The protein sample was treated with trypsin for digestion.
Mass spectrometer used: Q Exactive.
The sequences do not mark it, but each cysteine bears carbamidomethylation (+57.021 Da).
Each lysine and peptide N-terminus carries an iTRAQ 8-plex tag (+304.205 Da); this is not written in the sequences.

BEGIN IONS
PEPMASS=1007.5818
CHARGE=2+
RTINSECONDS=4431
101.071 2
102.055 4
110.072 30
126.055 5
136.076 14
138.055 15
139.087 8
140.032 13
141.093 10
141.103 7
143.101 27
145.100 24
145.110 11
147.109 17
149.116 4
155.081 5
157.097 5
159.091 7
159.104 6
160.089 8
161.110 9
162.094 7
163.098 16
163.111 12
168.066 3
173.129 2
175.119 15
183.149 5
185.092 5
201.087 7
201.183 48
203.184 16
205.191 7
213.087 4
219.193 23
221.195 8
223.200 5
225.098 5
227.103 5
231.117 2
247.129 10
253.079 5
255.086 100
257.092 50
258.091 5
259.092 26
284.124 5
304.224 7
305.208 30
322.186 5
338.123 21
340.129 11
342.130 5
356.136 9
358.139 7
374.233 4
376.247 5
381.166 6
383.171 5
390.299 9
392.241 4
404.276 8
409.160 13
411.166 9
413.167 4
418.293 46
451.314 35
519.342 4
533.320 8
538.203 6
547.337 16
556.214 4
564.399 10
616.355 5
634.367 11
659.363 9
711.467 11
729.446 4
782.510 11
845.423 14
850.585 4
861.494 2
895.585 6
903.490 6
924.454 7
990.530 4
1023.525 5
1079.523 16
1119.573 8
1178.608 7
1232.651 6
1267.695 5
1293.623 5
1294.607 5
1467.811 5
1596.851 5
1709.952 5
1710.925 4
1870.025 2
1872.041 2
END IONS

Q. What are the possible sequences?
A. IESLNEEIAFLK [99%]

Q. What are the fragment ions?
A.
| m/z | ion |
|---|---|
| 451.314 | y1 +K |
| 564.399 | y2 +L |
| 711.467 | y3 +F |
| 782.510 | y4 +A |
| 895.585 | y5 +I |
| 1267.695 | y8 +NEE |
| 1467.811 | y10 +SL |
| 1596.851 | y11 +E |
| 418.293 | b1 +I |
| 547.337 | b2 +E |
| 634.367 | b3 +S |
| 861.494 | b5 +LN |
| 990.530 | b6 +E |
| 1119.573 | b7 +E |
| 1232.651 | b8 +I |
| 616.355 | b3-H2O |
| 729.446 | b4-H2O |
| 390.299 | a1 |
| 519.342 | a2 |
| 102.055 | immonium E |
| 305.208 | cleaved tag |

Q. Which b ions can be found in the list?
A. b1, b2, b3, b5, b6, b7 and b8.

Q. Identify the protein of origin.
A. Desmin (DES, P17661), residues 229 to 240.